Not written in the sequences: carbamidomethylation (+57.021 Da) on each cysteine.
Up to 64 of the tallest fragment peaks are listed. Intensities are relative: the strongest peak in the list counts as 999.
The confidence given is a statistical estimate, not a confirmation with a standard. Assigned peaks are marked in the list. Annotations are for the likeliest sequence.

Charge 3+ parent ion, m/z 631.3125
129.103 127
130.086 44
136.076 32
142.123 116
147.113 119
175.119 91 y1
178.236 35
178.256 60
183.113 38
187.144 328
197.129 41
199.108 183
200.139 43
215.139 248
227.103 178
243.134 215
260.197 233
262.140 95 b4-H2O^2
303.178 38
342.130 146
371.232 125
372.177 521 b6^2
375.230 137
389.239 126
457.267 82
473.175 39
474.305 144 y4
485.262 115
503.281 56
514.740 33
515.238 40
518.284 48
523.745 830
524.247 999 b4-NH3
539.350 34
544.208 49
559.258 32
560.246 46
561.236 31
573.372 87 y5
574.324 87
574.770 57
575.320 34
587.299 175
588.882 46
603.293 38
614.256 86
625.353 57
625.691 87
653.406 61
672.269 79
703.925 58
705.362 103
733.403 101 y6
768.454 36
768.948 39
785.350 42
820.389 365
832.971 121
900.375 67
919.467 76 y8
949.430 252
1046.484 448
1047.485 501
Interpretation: EWKPMATEGECVVTVR
Posterior probability: 90%
Alternatives: none close
Modifications: only the fixed ones; Formula: C81H130N22O26S2; Precursor mass error: +10.0 ppm; Backbone bonds with an ion: 6 of 15; Residues the ladder does not order: E1-A6, T7-E8, G9-E10, V13-V15
Likely interfering peptide: ITPEDMAQLDK (2+, m/z 630.81): y1 at 147.113; b2 at 215.139; y4 at 503.281; y6 at 705.362; y7 at 820.389; y8 at 949.430; y9 at 1046.484

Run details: This one is from Moorella thermoacetica ATCC 39073. Protein cleavage by trypsin. Acquisition: HCD on Orbitrap Fusion Lumos.